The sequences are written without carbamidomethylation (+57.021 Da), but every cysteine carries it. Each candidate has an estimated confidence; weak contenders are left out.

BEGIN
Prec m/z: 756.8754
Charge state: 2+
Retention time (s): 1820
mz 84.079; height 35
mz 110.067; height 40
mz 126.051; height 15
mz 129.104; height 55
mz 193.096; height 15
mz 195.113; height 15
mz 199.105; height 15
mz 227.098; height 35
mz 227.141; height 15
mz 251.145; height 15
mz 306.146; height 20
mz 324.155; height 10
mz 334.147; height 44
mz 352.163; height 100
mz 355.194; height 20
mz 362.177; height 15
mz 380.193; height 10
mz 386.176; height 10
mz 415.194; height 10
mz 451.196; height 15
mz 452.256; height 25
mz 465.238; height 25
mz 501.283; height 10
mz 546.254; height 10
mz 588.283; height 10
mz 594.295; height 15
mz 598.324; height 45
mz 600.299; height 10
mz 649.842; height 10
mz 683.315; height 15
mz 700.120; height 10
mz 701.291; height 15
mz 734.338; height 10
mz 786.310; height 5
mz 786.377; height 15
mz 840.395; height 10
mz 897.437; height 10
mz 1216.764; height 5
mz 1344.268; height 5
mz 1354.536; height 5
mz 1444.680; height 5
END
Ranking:
1. DVHIEGYTPPEKQ - 0.99
Modifications: none
Intensity explained: 47%
Bonds covered: 6 of 12
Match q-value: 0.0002
Observed mass: 1511.736 Da
Order taken from the database: D1-V2, G6-T8, P10-Q13
Fragment annotation:
y4 501.28
y5 598.32
y11^2 649.84
b3 352.16
b4 465.24
b5 594.30
b3-18 334.15
b8-18 897.44
b10-18^2 546.25
a3 324.16
internal YTP 362.18
internal HIE 380.19
internal PPEK 452.26
Imm-K-17 84.08

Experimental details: Phosphopeptide enrichment by HAMMOC (hydroxy acid-modified metal oxide chromatography) followed by LC-MS/MS; some runs analyse a precipitate fraction. Peptides were generated by digestion with trypsin.